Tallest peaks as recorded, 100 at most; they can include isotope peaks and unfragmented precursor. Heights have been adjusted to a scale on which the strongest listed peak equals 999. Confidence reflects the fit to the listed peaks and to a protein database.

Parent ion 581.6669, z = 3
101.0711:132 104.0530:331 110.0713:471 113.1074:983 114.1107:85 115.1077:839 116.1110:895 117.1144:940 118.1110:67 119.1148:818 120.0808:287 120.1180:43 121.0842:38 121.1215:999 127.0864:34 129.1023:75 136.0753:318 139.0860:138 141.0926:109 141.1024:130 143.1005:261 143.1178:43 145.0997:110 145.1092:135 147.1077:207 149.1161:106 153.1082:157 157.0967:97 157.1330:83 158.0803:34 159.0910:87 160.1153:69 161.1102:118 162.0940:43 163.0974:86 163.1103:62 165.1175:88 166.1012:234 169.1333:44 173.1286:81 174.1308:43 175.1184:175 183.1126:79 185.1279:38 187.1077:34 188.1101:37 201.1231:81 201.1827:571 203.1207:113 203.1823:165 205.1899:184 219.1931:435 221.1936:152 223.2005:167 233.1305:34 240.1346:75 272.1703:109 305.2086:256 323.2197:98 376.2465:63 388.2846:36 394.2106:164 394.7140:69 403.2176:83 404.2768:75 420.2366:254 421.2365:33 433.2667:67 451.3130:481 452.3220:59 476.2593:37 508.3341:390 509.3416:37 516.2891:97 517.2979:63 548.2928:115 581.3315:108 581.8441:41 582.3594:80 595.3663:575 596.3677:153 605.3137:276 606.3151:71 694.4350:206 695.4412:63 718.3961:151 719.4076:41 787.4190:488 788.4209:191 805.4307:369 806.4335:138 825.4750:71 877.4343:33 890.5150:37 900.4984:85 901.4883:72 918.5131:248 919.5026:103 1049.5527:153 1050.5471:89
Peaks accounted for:
  451.3130 y1 +K(+304.21)
  508.3341 y2 +G
  595.3663 y3 +S
  694.4350 y4 +V
  825.4750 y5 +M
  420.2366 b1 +(+304.21)-D
  548.2928 b2 +Q
  605.3137 b3 +G
  718.3961 b4 +L
  805.4307 b5 +S
  918.5131 b6 +I
  1049.5527 b7 +M
  787.4190 b5-H2O
  900.4984 b6-H2O
  901.4883 b6-NH3
  890.5150 a6
  101.0711 imm(Q)
  104.0530 imm(M)
  305.2086 tag ion
  113.1074 reporter
  114.1107 reporter
  115.1077 reporter
  116.1110 reporter
  117.1144 reporter
  118.1110 reporter
  119.1148 reporter
  120.1180 reporter
  121.1215 reporter
  421.2365 b1 isotope
  509.3416 y2 isotope
  596.3677 y3 isotope
  606.3151 b3 isotope
  695.4412 y4 isotope
  788.4209 b5-H2O isotope
  806.4335 b5 isotope
  1050.5471 b7 isotope
Assignment: (+304.21)-DQGLSIMVSGK(+304.21)
Estimated confidence: 99%
Alternative assignments: none
Modified residues: an iTRAQ 8-plex tag on the N-terminus and an iTRAQ 8-plex tag on K11
Molecular formula: C61[13C]14H131N19[15N]2O23S
Error: -4.0 ppm
Cleavages seen: 10 of 10

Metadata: Protease: trypsin. Spectra from Q Exactive.